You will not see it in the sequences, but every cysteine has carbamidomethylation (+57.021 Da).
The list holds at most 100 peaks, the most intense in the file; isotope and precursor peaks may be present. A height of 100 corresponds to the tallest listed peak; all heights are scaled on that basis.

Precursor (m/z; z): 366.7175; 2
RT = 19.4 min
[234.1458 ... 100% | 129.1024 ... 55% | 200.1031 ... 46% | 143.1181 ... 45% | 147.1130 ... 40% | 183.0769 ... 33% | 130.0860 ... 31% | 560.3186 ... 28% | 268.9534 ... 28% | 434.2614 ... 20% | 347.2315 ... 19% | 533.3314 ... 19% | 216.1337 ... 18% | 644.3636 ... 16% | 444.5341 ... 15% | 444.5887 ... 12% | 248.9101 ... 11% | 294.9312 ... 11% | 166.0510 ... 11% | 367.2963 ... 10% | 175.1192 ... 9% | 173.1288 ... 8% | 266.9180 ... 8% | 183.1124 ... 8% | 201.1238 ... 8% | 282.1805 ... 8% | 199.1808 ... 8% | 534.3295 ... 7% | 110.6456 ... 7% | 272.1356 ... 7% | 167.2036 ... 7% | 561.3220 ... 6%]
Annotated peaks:
147.1130: y1 +K
234.1458: y2 +S
347.2315: y3 +L
434.2614: y4 +S
533.3314: y5 +V
200.1031: b2 +AQ
129.1024: y1-H2O
130.0860: y1-NH3
216.1337: y2-H2O
644.3636: y6-NH3
183.0769: b2-NH3
173.1288: internal-SL-CO
183.1124: internal-SL-H2O
201.1238: internal-SL
ID: AQVSLSK 0.99
Molecular formula: C31H57N9O11
Theoretical neutral mass: 731.4178 Da
Explained intensity: 64%
Source protein: DUF2259 domain-containing protein (HMPREF9195_00234, A0AA87NRG4)
Observed mass: 731.420 Da

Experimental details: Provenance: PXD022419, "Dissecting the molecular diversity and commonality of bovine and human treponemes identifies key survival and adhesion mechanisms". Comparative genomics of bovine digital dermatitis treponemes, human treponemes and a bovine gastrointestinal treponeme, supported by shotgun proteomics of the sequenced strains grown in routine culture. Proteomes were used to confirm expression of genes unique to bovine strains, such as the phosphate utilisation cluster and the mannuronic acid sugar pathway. Recorded for this sample: material: cell pellet. Digestion: trypsin. Instrument = Q Exactive.